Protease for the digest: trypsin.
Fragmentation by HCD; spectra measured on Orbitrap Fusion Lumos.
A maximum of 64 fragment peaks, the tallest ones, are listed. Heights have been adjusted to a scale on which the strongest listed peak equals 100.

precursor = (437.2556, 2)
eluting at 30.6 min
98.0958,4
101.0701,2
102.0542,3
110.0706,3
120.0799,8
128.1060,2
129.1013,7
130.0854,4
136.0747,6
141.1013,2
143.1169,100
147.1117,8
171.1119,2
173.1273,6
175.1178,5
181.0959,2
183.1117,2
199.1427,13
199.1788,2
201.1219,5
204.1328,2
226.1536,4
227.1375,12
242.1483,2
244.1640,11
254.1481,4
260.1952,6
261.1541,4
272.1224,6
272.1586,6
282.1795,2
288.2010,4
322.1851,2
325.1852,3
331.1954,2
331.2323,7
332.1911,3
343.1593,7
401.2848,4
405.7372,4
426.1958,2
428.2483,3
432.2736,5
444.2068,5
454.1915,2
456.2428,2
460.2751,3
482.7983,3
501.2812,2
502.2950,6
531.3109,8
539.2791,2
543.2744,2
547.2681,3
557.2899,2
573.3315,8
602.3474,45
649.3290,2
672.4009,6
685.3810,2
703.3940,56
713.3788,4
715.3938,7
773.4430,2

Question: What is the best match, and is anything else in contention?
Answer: (cam)-ITAAEALK (good, 85%)

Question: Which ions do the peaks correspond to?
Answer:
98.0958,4 none
101.0701,2 none
102.0542,3 imm. E
110.0706,3 none
120.0799,8 none
128.1060,2 none
129.1013,7 y1-H2O+
130.0854,4 y1-NH3+
136.0747,6 none
141.1013,2 none
143.1169,100 a1+
147.1117,8 y1+
171.1119,2 b1+
173.1273,6 none
175.1178,5 none
181.0959,2 none
183.1117,2 none
199.1427,13 none
199.1788,2 none
201.1219,5 none
204.1328,2 none
226.1536,4 none
227.1375,12 none
242.1483,2 none
244.1640,11 a2+
254.1481,4 b2-H2O+
260.1952,6 y2+
261.1541,4 none
272.1224,6 internal-AAE
272.1586,6 b2+
282.1795,2 none
288.2010,4 none
322.1851,2 none
325.1852,3 b3-H2O+
331.1954,2 none
331.2323,7 y3+
332.1911,3 none
343.1593,7 internal-AAEA
401.2848,4 none
405.7372,4 none
426.1958,2 none
428.2483,3 parent-H2O++
432.2736,5 none
444.2068,5 none
454.1915,2 none
456.2428,2 none
460.2751,3 y4+
482.7983,3 none
501.2812,2 none
502.2950,6 none
531.3109,8 y5+
539.2791,2 none
543.2744,2 b5+
547.2681,3 none
557.2899,2 none
573.3315,8 none
602.3474,45 y6+
649.3290,2 none
672.4009,6 none
685.3810,2 y7-H2O+
703.3940,56 y7+
713.3788,4 none
715.3938,7 none
773.4430,2 none

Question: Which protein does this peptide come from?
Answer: Calcium/calmodulin-dependent protein kinase type II subunit alpha (CAMK2A, Q9UQM7), residues 260 to 267 (not unique: other genes encoding it, 1).

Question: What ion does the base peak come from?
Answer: The m/z 143.1169 peak is a1+, meaning the first residue (I), charge 1+, minus CO.

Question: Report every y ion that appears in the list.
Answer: y1, y2, y3, y4, y5, y6 and y7.